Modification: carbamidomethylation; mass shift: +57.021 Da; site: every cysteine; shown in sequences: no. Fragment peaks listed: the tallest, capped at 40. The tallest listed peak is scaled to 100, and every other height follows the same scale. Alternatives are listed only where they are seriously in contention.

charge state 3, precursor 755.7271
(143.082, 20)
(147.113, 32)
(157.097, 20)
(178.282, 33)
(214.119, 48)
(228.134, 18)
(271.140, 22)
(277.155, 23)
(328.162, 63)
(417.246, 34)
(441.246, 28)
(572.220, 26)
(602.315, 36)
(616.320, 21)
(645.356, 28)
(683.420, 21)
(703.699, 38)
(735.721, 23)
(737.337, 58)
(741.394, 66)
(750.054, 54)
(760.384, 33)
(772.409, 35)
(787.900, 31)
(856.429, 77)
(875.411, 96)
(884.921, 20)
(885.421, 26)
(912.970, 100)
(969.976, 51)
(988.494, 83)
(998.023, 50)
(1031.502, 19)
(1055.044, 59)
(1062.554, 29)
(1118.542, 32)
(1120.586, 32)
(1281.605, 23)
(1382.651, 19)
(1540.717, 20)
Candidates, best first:
  (carb)-LNGILHIEESKIDDIDGNVK (high, 85%)
  other (very low, 15%)
Calculated monoisotopic mass: 2264.1648 Da | Precursor error: -2.4 ppm | Matched intensity: 62% | Cleavages seen: 13 of 19 | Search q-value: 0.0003 | Taxon: Homo sapiens | Observed mass: 2264.159 Da | Stretches of unproven order: I7-E9, S10-K11, I15-D16, G17-V19
Labelled peaks: 147.113: y1, 417.246: y4, 645.356: y6, 760.384: y7, 875.411: y8, 988.494: y9, 602.315: y11^2, 787.900: y14^2, 856.429: y15^2, 912.970: y16^2, 998.023: y18^2, 1055.044: y19^2, 703.699: y19^3, 157.097: b1, 271.140: b2, 328.162: b3, 441.246: b4, 1062.554: b9, 750.054: prec-NH3^3, 214.119: int(NV)

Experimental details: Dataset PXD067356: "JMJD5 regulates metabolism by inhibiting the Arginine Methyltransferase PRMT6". Species in the dataset: Homo sapiens and Mus musculus. Sample details: genotype: JMJD5 catalytically dead mutant. Cleaved with trypsin. Acquired on Orbitrap Fusion Lumos with HCD.